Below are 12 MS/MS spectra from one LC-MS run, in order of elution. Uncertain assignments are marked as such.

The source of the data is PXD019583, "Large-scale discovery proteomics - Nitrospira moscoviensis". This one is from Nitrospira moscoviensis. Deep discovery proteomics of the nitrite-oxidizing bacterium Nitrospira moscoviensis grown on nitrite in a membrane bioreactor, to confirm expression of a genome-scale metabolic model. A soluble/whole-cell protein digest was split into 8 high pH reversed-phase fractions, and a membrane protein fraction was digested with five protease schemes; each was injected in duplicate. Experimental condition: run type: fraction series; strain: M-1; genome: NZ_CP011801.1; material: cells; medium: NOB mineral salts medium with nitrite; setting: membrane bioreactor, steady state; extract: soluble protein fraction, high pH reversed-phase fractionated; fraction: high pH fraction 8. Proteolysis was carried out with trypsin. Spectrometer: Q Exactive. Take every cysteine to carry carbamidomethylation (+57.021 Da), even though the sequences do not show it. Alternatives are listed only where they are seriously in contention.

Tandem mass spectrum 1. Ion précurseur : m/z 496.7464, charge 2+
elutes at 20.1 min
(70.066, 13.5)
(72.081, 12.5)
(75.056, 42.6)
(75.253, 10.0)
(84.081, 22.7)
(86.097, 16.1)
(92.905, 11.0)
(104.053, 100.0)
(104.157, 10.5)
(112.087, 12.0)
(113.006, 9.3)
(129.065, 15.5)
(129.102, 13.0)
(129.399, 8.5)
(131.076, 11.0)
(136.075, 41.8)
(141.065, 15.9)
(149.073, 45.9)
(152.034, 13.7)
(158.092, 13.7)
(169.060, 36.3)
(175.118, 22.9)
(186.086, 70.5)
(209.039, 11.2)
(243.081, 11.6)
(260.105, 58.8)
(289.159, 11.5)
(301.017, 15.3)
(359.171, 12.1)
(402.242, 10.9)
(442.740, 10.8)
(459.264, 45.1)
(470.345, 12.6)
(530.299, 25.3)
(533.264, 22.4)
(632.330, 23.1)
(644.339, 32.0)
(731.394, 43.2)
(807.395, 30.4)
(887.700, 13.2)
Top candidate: GQYNAGLGGR
Confidence: firm
Chemical formula: C41H65N15O14 | Monoisotopic mass: 991.4835 Da | From protein: Uncharacterized protein (NITMOv2_2998, A0A0K2GEN2)
Explained peaks: {"immonium L/I": 86.097, "immonium R-NH3": 112.087, "immonium Y": 136.075, "a2": 158.092, "b2-NH3": 169.060, "y1": 175.118, "b2": 186.086, "y3": 289.159, "y4": 402.242, "y5": 459.264, "y6": 530.299, "y7": 644.339, "y8": 807.395}

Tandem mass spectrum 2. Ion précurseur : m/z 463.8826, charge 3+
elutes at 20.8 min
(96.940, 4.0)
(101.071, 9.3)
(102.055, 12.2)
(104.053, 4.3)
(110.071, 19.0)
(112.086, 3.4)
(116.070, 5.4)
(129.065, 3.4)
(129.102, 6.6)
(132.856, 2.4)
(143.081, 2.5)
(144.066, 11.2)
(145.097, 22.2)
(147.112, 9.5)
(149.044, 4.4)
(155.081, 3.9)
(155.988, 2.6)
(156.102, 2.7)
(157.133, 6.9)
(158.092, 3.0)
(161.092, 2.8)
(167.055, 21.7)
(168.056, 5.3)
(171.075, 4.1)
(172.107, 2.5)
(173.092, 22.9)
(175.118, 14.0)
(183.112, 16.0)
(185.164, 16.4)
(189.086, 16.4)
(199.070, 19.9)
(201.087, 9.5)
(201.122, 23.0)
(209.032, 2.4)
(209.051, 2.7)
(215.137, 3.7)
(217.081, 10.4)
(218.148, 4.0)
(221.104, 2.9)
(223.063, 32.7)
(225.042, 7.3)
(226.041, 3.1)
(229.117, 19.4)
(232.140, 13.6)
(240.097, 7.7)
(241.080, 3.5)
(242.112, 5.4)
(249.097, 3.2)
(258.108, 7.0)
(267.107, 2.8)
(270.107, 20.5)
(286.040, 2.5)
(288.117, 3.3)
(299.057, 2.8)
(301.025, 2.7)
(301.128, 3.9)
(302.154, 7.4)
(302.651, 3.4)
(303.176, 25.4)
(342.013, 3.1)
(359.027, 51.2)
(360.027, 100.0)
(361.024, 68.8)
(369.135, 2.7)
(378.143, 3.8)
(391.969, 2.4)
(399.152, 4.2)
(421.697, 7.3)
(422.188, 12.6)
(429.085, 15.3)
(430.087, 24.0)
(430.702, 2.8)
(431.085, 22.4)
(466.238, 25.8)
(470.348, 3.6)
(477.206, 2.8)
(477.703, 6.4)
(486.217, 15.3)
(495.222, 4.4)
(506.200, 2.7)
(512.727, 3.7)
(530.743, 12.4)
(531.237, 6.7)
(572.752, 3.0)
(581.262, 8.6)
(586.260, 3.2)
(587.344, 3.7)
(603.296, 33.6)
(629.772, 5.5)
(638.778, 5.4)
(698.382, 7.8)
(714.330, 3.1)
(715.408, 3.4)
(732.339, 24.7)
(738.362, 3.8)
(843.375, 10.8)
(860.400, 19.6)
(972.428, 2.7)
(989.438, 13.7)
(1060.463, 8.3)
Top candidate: IDTAEQEHYAGR
Confidence: firm
Chemical formula: C58H88N18O22 | Monoisotopic mass: 1388.6321 Da | From protein: Uncharacterized protein (NITMOv2_0252, A0A0K2G6U1)
Explained peaks: {"immonium Q": 101.071, "immonium E": 102.055, "immonium H": 110.071, "immonium R-NH3": 112.086, "y1-NH3": 158.092, "y1": 175.118, "a2": 201.122, "b2": 229.117, "y2": 232.140, "internal DTA-H2O": 270.107, "internal DTA": 288.117, "y5^2+": 302.154, "y3": 303.176, "y7-H2O^2+": 421.697, "y7-NH3^2+": 422.188, "y7^2+": 430.702, "y4": 466.238, "y8-H2O^2+": 486.217, "y8^2+": 495.222, "y9^2+": 530.743, "y10-NH3^2+": 572.752, "y10^2+": 581.262, "y5": 603.296, "y11-H2O^2+": 629.772, "y11^2+": 638.778, "y6-H2O": 714.330, "y6": 732.339, "y7-NH3": 843.375, "y7": 860.400, "y8": 989.438}

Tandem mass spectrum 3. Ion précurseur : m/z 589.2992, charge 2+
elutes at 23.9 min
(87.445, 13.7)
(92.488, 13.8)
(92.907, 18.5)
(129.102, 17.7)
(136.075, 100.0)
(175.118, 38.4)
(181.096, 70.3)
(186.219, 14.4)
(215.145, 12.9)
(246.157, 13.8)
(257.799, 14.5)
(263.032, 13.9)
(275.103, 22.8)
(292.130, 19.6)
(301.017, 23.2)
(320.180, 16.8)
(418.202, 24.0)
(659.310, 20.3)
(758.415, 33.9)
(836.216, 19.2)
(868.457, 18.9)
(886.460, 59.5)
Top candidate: YQQGAVIAGDR
Confidence: good
Chemical formula: C50H80N16O17 | Monoisotopic mass: 1176.5887 Da | From protein: Proteasome subunit beta (prcB, A0A0K2GG69)
Explained peaks: {"immonium Y": 136.075, "y1": 175.118, "b2-NH3": 275.103, "b2": 292.130, "y4": 418.202, "y8": 758.415, "y9-H2O": 868.457, "y9": 886.460}

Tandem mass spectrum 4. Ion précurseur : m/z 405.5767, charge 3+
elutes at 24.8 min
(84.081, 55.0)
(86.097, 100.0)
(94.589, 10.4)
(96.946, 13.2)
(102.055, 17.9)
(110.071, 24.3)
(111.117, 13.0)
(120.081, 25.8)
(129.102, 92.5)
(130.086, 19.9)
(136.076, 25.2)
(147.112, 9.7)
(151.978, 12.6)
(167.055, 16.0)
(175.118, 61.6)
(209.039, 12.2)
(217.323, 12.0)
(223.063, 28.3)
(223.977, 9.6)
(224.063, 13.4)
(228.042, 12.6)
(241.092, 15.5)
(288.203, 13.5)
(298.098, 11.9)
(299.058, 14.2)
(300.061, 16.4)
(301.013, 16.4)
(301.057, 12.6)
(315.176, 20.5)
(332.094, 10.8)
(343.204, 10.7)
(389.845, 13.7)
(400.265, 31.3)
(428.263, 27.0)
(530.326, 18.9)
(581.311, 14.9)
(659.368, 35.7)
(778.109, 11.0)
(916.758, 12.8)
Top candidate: RSALKEELLR
Confidence: firm
Chemical formula: C52H95N17O16 | Monoisotopic mass: 1213.7143 Da | From protein: CHASE3 domain-containing protein (NITMOv2_4532, A0A0K2GJ01)
Explained peaks: {"immonium K-NH3": 84.081, "immonium L/I": 86.097, "immonium E": 102.055, "y1": 175.118, "y2": 288.203, "b3": 315.176, "b6^2+": 343.204, "a4": 400.265, "b4": 428.263, "y4": 530.326, "y5": 659.368}

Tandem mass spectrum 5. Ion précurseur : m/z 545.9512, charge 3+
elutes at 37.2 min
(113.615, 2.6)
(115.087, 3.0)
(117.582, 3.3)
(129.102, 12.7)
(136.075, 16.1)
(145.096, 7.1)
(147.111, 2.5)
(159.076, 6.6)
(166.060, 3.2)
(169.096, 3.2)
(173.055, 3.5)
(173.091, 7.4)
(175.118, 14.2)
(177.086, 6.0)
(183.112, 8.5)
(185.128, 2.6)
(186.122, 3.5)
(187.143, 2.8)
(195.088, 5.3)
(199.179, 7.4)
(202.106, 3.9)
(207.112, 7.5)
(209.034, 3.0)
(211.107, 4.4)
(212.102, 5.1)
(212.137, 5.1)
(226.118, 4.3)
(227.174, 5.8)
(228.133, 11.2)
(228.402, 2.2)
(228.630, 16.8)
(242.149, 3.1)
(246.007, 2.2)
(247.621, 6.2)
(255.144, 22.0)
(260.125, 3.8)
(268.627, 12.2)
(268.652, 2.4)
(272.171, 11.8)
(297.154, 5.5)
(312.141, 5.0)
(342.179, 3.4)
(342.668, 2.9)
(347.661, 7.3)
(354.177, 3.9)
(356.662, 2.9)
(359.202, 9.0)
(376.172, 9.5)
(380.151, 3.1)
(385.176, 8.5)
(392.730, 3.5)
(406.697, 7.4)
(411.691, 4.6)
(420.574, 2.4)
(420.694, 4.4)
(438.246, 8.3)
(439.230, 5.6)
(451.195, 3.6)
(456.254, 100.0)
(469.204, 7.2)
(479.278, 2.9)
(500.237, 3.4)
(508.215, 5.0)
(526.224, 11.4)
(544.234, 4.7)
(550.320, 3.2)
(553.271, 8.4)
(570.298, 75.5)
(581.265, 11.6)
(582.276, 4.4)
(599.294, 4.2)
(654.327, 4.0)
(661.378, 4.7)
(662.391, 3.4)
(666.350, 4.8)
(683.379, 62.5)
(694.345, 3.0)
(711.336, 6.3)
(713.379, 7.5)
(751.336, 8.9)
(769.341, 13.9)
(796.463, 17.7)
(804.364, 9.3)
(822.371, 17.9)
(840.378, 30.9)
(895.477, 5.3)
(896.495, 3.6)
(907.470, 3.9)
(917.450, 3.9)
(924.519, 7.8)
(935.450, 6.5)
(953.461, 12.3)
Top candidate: EGKGDGPAGAILNPSPR
Confidence: firm
Chemical formula: C69H114N22O24 | Monoisotopic mass: 1634.8376 Da | From protein: Putative Monoheme cytochrome c (NITMOv2_3685, A0A0K2GHH6)
Explained peaks: {"a2": 159.076, "internal PA": 169.096, "internal GD": 173.055, "y1": 175.118, "internal AI": 185.128, "internal GK": 186.122, "internal IL-CO": 199.179, "internal NP": 212.102, "internal GPA": 226.118, "internal IL": 227.174, "internal LN": 228.133, "y4^2+": 228.630, "internal GAI": 242.149, "y2-NH3": 255.144, "y2": 272.171, "b3-H2O": 297.154, "b7-H2O^2+": 312.141, "y3-NH3": 342.179, "b8-H2O^2+": 347.661, "b4-H2O": 354.177, "b8^2+": 356.662, "y3": 359.202, "b9-H2O^2+": 376.172, "b9^2+": 385.176, "b10-H2O^2+": 411.691, "b10^2+": 420.694, "y4-H2O": 438.246, "y4-NH3": 439.230, "y4": 456.254, "b5-H2O": 469.204, "b6-H2O": 526.224, "b6": 544.234, "y5-NH3": 553.271, "y5": 570.298, "y6-NH3": 666.350, "y6": 683.379, "b9-H2O": 751.336, "b9": 769.341, "y7": 796.463, "b10-H2O": 822.371, "b10": 840.378, "y9": 924.519, "b11-H2O": 935.450, "b11": 953.461}

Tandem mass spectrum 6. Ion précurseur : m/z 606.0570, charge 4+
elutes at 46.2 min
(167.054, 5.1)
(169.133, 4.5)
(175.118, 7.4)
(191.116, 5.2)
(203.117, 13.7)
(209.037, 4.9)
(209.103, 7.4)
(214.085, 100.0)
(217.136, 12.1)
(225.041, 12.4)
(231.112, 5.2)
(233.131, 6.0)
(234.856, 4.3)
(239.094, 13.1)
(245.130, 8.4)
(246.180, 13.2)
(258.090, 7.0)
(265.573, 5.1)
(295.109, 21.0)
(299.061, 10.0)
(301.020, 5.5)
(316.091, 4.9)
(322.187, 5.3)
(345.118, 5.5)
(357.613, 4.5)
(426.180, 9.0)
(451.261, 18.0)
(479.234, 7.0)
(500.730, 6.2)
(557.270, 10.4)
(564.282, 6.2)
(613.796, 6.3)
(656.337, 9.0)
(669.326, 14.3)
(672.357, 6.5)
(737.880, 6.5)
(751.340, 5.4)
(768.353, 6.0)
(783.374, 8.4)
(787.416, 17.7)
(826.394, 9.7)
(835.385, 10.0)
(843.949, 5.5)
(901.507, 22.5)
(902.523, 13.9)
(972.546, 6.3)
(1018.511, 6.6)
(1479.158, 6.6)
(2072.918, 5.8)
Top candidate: FM(+15.99)LGSTSNHAIHHAPCSVLVVK
Confidence: tentative
Explained peaks: {"b2-CH4SO": 231.112, "y2": 246.180, "b2": 295.109, "y8^2+": 451.261, "y8": 901.507, "y9": 972.546}

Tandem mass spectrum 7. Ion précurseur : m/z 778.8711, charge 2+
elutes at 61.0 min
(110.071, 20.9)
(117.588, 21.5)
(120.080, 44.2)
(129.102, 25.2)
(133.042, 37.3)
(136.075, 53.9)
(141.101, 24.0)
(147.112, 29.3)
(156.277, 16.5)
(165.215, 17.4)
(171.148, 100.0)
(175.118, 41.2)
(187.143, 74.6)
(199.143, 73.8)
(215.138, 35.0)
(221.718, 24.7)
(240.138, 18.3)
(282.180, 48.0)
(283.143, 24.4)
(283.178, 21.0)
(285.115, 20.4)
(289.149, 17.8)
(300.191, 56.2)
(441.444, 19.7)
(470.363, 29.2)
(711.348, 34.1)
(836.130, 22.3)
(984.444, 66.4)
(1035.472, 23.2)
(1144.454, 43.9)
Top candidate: VVTLCTGDMGFSAAK
Confidence: good
Chemical formula: C66H109N17O22S2 | Monoisotopic mass: 1555.7375 Da | From protein: Serine--tRNA ligase (serS, A0A0K2GAW0)
Explained peaks: {"immonium F": 120.080, "y1-H2O": 129.102, "immonium C(cam)": 133.042, "y1": 147.112, "a2": 171.148, "internal TL-CO": 187.143, "b2": 199.143, "internal TL": 215.138, "b3-H2O": 282.180, "b3": 300.191, "y7": 711.348, "y10": 984.444}

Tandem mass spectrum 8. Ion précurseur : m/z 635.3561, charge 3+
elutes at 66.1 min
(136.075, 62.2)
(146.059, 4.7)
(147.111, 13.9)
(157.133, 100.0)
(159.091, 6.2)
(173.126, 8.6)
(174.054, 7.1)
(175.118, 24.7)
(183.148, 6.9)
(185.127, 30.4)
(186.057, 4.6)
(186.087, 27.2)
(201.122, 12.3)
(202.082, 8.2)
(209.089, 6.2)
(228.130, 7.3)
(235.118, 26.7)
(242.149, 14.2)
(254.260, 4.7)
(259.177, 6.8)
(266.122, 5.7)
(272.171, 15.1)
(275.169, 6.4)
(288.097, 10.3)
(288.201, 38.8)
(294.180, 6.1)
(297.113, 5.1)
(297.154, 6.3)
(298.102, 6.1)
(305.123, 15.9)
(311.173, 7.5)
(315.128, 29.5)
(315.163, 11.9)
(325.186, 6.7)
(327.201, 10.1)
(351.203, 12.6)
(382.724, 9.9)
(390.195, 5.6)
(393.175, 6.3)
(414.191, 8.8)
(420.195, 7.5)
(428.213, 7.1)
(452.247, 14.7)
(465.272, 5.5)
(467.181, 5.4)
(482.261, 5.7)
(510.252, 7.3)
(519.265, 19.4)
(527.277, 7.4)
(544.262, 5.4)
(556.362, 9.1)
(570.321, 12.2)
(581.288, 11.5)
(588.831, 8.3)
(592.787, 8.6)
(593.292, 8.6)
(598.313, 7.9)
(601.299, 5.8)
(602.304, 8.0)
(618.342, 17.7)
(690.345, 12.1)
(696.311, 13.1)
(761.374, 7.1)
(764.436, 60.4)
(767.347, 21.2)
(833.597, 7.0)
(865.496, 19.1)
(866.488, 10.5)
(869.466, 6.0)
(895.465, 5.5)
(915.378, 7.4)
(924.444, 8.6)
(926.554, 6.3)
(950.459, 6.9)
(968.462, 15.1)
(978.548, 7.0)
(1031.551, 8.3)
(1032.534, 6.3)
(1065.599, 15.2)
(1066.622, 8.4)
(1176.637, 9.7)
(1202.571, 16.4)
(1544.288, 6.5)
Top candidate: AIGQEVLQSLTPGHQVVK
Confidence: good
Chemical formula: C84H142N24O26 | Monoisotopic mass: 1903.0527 Da | From protein: Signal recognition particle protein (ffh, A0A0K2GG99)
Explained peaks: {"y1": 147.111, "a2": 157.133, "y3^2+": 173.126, "b2": 185.127, "b3": 242.149, "internal GQE": 315.128, "internal QVV": 327.201, "y7^2+": 382.724, "internal PGHQ": 420.195, "internal IGQE": 428.213, "internal PGHQV": 519.265, "a6": 570.321, "b6-NH3": 581.288, "y11-NH3^2+": 588.831, "b6": 598.313, "y7": 764.436, "y8": 865.496, "y9": 978.548, "y10": 1065.599, "y11-NH3": 1176.637}

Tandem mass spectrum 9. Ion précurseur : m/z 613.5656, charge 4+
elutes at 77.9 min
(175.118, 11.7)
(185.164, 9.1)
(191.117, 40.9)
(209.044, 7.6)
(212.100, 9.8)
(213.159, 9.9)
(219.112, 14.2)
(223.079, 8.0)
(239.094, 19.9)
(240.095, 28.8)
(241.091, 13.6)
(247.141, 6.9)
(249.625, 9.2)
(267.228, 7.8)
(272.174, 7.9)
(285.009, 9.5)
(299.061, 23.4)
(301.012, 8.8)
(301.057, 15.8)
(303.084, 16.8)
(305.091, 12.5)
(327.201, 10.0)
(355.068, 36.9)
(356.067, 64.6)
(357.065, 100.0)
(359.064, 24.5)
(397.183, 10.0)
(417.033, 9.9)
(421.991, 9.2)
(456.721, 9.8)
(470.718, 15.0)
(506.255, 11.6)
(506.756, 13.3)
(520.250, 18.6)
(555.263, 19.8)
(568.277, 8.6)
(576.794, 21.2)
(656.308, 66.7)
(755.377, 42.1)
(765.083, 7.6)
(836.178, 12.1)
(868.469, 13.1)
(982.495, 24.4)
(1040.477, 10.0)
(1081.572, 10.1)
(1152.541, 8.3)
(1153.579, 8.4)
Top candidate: FAPNTGNHTAFVLVNLVTGHEGR
Confidence: good
Chemical formula: C109H167N33O32 | Monoisotopic mass: 2450.2455 Da | From protein: RND-type permease AcrB (acrB, A0A0K2GAM3)
Explained peaks: {"y1": 175.118, "a2": 191.117, "b2": 219.112, "y4^2+": 249.625, "internal LVN": 327.201, "b9^2+": 470.718, "y5": 555.263, "y6": 656.308, "y7": 755.377, "y8": 868.469, "y9": 982.495, "y10": 1081.572}

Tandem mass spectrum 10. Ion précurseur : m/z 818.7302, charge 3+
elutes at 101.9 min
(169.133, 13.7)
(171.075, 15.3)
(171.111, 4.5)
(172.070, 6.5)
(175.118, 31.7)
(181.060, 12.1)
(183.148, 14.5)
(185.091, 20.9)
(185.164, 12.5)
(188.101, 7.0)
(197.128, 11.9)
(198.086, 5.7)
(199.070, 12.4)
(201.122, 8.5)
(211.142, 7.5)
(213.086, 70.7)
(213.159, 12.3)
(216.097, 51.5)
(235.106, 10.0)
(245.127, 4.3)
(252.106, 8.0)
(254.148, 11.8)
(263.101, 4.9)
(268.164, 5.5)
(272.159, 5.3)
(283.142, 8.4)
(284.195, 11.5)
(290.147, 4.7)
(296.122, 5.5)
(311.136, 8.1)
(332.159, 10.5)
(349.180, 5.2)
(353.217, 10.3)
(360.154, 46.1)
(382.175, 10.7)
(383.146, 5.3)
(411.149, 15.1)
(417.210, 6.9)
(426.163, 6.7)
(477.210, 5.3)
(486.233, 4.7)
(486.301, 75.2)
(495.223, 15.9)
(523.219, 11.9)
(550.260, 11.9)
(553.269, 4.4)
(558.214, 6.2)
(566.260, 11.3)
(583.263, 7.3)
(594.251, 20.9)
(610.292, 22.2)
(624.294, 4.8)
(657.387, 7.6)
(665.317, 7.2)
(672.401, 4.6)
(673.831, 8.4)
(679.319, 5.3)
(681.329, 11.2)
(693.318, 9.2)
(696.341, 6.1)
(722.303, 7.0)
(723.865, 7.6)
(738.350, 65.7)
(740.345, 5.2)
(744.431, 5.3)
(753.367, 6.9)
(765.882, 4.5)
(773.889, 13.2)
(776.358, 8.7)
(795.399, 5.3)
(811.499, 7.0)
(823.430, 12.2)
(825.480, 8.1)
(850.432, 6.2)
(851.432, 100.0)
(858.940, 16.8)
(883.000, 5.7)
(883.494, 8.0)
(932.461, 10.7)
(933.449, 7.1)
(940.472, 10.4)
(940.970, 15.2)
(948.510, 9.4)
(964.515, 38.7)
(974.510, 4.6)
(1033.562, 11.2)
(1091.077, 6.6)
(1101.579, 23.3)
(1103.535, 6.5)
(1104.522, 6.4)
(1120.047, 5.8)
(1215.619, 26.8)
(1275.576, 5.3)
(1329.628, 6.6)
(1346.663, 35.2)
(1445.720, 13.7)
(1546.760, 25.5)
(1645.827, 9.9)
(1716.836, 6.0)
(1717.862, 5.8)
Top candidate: TNPDFYAVTVMNHILGAGGFSSR
Confidence: firm
Chemical formula: C109H164N30O33S | Monoisotopic mass: 2453.1798 Da | From protein: Putative Zn-dependent peptidase, M16 family (NITMOv2_4177, A0A0K2GIW3)
Explained peaks: {"internal AV": 171.111, "y1": 175.118, "internal PD-CO": 185.091, "a2": 188.101, "b2-H2O": 198.086, "b2-NH3": 199.070, "internal VT": 201.122, "internal PD": 213.086, "b2": 216.097, "internal YA": 235.106, "y2-NH3": 245.127, "internal NH": 252.106, "internal AVT-H2O": 254.148, "internal DF": 263.101, "internal AVT": 272.159, "internal FY-CO": 283.142, "internal ILG": 284.195, "b3-NH3": 296.122, "internal FY": 311.136, "y3-NH3": 332.159, "y3": 349.180, "internal PDF": 360.154, "internal FYA": 382.175, "internal MNH": 383.146, "b4-NH3": 411.149, "y9-H2O^2+": 417.210, "internal DFY": 426.163, "internal PDFY": 523.219, "y5": 553.269, "b5-NH3": 558.214, "internal PDFYA": 594.251, "y6": 610.292, "y13-NH3^2+": 665.317, "y13^2+": 673.831, "y7": 681.329, "internal PDFYAV": 693.318, "y8": 738.350, "y15^2+": 773.889, "y16^2+": 823.430, "y17-NH3^2+": 850.432, "y9": 851.432, "y18^2+": 940.472, "y18^2+ M+1": 940.970, "y10": 964.515, "y11": 1101.579, "y21^2+": 1120.047, "y12": 1215.619, "y13-NH3": 1329.628, "y13": 1346.663, "y14": 1445.720, "y15": 1546.760, "y16": 1645.827, "b15": 1716.836}

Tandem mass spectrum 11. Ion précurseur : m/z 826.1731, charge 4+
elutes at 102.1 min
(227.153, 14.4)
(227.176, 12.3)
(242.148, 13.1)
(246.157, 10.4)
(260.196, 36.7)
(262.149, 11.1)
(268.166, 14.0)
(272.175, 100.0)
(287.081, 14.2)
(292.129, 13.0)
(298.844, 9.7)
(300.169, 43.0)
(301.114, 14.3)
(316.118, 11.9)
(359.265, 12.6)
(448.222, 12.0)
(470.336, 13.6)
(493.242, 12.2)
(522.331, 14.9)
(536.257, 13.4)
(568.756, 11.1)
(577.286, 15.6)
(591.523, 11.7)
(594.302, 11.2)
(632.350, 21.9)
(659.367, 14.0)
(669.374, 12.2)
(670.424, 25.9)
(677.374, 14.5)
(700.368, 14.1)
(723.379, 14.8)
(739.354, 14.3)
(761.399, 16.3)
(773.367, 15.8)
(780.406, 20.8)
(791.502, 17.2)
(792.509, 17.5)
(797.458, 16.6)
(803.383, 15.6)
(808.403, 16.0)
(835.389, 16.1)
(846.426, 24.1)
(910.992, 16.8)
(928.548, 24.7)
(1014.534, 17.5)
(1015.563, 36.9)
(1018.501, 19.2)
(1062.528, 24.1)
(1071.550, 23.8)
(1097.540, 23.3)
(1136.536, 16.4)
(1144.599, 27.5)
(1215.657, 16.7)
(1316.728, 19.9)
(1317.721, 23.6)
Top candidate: LWGCCTALIQHNLAAYLTAESHGLVYVLK
Confidence: good
Chemical formula: C150H233N39O41S2 | Monoisotopic mass: 3300.6788 Da | From protein: EVE domain-containing protein (NITMOv2_1337, A0A0K2G9Z4)
Explained peaks: {"y2": 260.196, "a2": 272.175, "b2": 300.169, "y3": 359.265, "y4": 522.331, "y19^3+": 700.368, "y7": 791.502, "y7 M+1": 792.509, "b15-H2O^2+": 846.426, "y8": 928.548, "y11": 1215.657, "y12": 1316.728, "y12 M+1": 1317.721}

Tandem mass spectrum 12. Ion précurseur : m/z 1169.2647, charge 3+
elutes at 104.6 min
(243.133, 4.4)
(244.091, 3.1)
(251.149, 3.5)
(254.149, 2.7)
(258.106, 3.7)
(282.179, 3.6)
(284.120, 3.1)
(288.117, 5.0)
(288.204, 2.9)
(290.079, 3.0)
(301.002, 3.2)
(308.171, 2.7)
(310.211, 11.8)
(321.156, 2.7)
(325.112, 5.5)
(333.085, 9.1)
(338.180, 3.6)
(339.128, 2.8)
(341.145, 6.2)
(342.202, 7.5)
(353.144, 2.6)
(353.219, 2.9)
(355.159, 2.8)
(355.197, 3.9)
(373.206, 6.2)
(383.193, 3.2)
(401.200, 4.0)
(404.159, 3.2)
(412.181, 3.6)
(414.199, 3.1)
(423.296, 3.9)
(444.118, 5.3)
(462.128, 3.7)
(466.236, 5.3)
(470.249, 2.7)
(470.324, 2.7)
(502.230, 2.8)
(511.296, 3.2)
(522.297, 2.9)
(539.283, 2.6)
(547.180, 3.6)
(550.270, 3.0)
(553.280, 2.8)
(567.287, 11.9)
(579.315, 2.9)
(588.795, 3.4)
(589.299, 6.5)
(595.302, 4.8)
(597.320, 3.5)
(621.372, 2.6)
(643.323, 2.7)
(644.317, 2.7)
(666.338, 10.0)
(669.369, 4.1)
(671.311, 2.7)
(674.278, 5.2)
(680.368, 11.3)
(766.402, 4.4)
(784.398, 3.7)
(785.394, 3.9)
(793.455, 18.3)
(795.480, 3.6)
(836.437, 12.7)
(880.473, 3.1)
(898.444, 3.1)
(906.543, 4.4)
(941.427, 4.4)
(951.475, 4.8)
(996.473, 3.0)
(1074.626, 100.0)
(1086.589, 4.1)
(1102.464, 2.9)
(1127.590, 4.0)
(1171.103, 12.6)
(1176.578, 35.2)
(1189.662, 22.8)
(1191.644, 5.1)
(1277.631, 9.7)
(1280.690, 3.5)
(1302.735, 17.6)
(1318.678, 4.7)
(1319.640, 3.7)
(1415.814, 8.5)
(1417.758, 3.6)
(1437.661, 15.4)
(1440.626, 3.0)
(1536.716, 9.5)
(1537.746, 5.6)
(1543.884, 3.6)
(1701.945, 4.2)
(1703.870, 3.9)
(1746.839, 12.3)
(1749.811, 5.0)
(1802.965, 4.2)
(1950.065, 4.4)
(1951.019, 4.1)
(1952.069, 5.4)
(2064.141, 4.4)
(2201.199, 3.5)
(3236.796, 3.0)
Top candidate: VLECGDVDFTGIHLFTGTQILDPAILLTQYR
Confidence: firm
Chemical formula: C159H249N39O48S | Monoisotopic mass: 3504.7963 Da | From protein: Diaminopimelate decarboxylase (NITMOv2_3385, A0A0K2GGN1)
Explained peaks: {"internal PAI": 282.179, "internal GIH": 308.171, "y2-NH3": 321.156, "internal CGD": 333.085, "y2": 338.180, "b3": 342.202, "internal ECGD": 462.128, "y3": 466.236, "b4": 502.230, "y4-NH3": 550.270, "y4": 567.287, "b6": 674.278, "y5": 680.368, "y6": 793.455, "y7": 906.543, "y9": 1074.626, "y10": 1189.662, "y11": 1302.735, "y12": 1415.814, "y13": 1543.884, "y15": 1701.945, "y30^2+": 1703.870, "y17": 1950.065}